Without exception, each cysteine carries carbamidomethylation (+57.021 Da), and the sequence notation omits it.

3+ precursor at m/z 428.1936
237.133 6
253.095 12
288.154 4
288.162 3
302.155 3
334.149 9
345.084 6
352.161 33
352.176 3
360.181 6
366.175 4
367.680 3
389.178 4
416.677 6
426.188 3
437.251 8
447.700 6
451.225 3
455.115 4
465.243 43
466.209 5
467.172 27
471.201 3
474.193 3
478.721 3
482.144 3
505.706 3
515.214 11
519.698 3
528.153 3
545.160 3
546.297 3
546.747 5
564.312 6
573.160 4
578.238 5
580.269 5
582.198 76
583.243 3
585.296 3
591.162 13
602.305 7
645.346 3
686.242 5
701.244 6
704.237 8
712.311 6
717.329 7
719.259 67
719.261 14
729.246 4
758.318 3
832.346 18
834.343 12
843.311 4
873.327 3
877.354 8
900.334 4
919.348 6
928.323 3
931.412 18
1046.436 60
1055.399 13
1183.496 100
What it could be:
* VHDVLHDCCK, 99%
Mods: only the fixed ones
Calculated mass: 1281.5594 Da
Precursor error: -0.4 ppm
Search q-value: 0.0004
Neutral mass: 1281.559 Da
Matched peaks:
237.133 6 b2
253.095 12 internal HD
288.154 4 ?
288.162 3 ?
302.155 3 ?
334.149 9 b3-H2O
345.084 6 ?
352.161 33 b3
352.176 3 ?
360.181 6 ?
366.175 4 internal LHD
367.680 3 ?
389.178 4 ?
416.677 6 y6^2+
426.188 3 ?
437.251 8 ?
447.700 6 ?
451.225 3 b4
455.115 4 ?
465.243 43 internal HDVL
466.209 5 y7^2+
467.172 27 y3
471.201 3 ?
474.193 3 ?
478.721 3 ?
482.144 3 ?
505.706 3 ?
515.214 11 y8-NH3^2+
519.698 3 ?
528.153 3 ?
545.160 3 ?
546.297 3 b5-H2O
546.747 5 ?
564.312 6 b5
573.160 4 ?
578.238 5 ?
580.269 5 ?
582.198 76 y4
583.243 3 y9-H2O^2+
585.296 3 ?
591.162 13 ?
602.305 7 ?
645.346 3 ?
686.242 5 ?
701.244 6 y5-H2O
704.237 8 ?
712.311 6 ?
717.329 7 ?
719.259 67 y5
719.261 14 ?
729.246 4 ?
758.318 3 ?
832.346 18 y6
834.343 12 ?
843.311 4 ?
873.327 3 ?
877.354 8 ?
900.334 4 ?
919.348 6 ?
928.323 3 ?
931.412 18 y7
1046.436 60 y8
1055.399 13 ?
1183.496 100 y9

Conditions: Digestion was done with trypsin. Mass spectrometer: timsTOF Pro.